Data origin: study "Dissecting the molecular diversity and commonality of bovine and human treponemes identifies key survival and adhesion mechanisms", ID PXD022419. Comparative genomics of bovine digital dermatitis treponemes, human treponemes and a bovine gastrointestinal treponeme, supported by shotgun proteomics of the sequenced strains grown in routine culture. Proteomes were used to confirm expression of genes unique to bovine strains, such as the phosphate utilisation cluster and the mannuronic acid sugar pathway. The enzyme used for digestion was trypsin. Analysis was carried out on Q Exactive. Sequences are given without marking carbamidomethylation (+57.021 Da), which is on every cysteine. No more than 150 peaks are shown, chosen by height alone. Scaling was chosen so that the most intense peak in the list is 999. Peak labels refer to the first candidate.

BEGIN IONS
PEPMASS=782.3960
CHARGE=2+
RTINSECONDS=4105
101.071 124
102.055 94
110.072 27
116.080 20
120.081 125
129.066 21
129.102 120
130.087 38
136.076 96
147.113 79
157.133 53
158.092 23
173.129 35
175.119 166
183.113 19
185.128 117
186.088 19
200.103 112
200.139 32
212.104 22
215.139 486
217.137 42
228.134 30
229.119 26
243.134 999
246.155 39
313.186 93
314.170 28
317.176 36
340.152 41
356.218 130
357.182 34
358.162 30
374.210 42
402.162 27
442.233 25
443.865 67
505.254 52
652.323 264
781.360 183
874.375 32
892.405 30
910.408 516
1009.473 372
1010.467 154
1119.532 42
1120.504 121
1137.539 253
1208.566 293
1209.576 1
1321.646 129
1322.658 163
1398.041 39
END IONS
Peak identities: imm(Q) at 101.071, imm(E) at 102.055, imm(F) at 120.081, internal LA-CO at 157.133, y1-NH3 at 158.092, y1 at 175.119, internal LA at 185.128, internal AQ at 200.103, internal QV-CO at 200.139, a2 at 215.139, internal QV at 228.134, internal VE at 229.119, b2 at 243.134, y2 at 246.155, internal LAQ at 313.186, internal ELA at 314.170, internal VEE-H2O at 340.152, b3 at 356.218, y3-NH3 at 357.182, internal VEE at 358.162, y3 at 374.210, y4 at 505.254, y5 at 652.323, y7-H2O at 892.405, y7 at 910.408, y8 at 1009.473, y9-H2O at 1119.532, y9-NH3 at 1120.504, y9 at 1137.539, y10 at 1208.566, y10 isotope at 1209.576, y11 at 1321.646, y11 isotope at 1322.658
Putative IDs: {"IELAQVEEFMQAR": 0.99}
Mods: none | Precursor error: +0.7 ppm | Explained intensity: 82% | Cleavages seen: 10 of 12 | Source protein: Aminotransferase class V-fold PLP-dependent enzyme (FUT82_07715, A0A0B7GV82) | Precursor neutral mass: 1562.777 Da | Order not fixed by the main ion series: I1-E2